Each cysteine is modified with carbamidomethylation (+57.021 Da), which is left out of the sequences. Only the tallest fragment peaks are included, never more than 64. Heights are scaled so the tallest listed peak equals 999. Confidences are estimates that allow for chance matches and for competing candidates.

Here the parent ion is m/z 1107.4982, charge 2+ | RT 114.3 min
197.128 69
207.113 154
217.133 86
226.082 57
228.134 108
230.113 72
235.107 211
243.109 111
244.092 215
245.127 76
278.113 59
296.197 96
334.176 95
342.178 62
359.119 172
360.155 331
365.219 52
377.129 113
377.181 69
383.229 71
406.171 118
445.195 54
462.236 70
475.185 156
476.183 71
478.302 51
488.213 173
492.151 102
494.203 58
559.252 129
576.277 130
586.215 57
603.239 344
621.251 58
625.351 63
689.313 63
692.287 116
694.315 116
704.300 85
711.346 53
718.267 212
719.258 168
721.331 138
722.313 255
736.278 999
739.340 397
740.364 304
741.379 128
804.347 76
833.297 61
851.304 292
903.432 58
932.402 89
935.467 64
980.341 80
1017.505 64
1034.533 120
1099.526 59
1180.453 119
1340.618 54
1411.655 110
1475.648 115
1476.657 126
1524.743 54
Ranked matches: {"SFVQNYPVVSIEDPFDQDD": 0.99}
PTMs: none
Molecular formula: C99H140N22O36
Matched intensity: 78%
Protein match: Alpha-enolase (Eno1, P17182)
Neutral mass: 2212.982 Da
Marked peaks: 377.13 [y3+], 492.15 [y4+], 736.28 [y6+], 851.30 [y7+], 980.34 [y8+], 1180.45 [y10+], 1475.65 [y13+], 235.11 [b2+], 334.18 [b3+], 462.24 [b4+], 576.28 [b5+], 739.34 [b6+], 935.47 [b8+], 1034.53 [b9+], 359.12 [y3-H2O+], 718.27 [y6-H2O+], 719.26 [y6-NH3+], 833.30 [y7-H2O+], 559.25 [b5-NH3+], 721.33 [b6-H2O+], 722.31 [b6-NH3+], 1017.51 [b9-NH3+], 207.11 [a2+], 711.35 [a6+], 197.13 [PV internal], 217.13 [PF-CO internal], 228.13 [VQ internal], 243.11 [QN internal], 244.09 [DQ internal], 245.13 [PF internal], 278.11 [NY internal], 296.20 [PVV internal], 342.18 [VQN internal], 360.16 [DPF internal], 383.23 [PVVS internal], 406.17 [QNY internal], 445.20 [SIED internal], 475.19 [DPFD internal], 488.21 [PFDQ internal], 603.24 [PFDQD internal], 625.35 [PVVSIE internal], 1476.66 [y13+ M+1]

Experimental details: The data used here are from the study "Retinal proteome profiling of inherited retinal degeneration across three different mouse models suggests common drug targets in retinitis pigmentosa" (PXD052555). Taxon: Mus musculus. Sample details: material: retina; genotype: Pde6b rd10 homozygous; health: retinitis pigmentosa model; time: postnatal day 38; setting: dark rearing to postnatal day 28, then cyclic light rearing for 9 days; sex: male. The enzyme used for digestion was trypsin. Note that the data were acquired on Q Exactive with HCD fragmentation.